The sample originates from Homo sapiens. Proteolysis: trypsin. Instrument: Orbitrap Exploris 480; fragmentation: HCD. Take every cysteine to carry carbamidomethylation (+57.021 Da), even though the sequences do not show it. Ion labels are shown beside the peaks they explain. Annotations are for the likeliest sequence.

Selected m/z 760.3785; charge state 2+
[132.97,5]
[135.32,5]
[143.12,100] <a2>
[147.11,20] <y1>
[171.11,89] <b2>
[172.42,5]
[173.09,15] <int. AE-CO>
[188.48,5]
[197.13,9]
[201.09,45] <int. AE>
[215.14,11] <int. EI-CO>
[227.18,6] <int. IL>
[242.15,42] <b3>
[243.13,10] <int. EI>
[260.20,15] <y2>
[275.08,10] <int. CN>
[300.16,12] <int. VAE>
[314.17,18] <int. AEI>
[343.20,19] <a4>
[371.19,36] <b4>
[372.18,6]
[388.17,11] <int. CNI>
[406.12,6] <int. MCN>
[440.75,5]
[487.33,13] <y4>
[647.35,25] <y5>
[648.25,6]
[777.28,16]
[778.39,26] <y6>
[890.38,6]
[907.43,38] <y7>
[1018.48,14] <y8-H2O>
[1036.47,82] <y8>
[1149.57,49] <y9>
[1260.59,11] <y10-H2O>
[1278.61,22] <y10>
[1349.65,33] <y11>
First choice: AVAEIEEMCNILK, 99%
Calculated monoisotopic mass: 1518.7422 Da
Precursor mass error: +0.2 ppm
Explained intensity: 92%
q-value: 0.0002
Residues whose order the peaks leave open: A1-V2, N10-I11